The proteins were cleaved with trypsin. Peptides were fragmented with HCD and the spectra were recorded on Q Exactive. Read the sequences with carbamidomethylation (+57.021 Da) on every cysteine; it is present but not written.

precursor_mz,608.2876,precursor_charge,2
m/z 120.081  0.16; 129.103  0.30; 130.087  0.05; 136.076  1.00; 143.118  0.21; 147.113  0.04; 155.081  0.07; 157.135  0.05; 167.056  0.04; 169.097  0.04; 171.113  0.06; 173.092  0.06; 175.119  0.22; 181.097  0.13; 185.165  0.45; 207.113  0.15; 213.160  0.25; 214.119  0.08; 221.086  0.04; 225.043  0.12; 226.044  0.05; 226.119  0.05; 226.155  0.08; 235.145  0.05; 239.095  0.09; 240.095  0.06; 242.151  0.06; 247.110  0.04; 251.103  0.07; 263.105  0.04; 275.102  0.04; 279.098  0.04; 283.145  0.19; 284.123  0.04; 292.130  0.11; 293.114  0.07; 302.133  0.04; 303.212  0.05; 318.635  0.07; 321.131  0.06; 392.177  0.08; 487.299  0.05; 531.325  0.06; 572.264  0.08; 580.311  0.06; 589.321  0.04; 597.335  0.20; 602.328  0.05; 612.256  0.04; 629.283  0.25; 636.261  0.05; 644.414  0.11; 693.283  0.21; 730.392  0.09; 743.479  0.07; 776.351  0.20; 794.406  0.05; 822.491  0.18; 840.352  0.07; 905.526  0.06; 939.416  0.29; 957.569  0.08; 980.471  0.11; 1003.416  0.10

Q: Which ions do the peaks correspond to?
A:
175.12  y1 +R
392.18  y3 +GC
636.26  y5 +PM(+15.99)
318.64  y5 2+
693.28  y6 +G
840.35  y7 +F
1003.42  y8 +Y
213.16  b2 +IV
580.31  b5 +YFG
572.26  y5-CH4SO
629.28  y6-CH4SO
776.35  y7-CH4SO
939.42  y8-CH4SO
185.17  a2
120.08  imm. F
136.08  imm. Y

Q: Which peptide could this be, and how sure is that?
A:
1. IVYFGPM(+15.99)GCR, secure, 99%

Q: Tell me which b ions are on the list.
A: b2 and b5.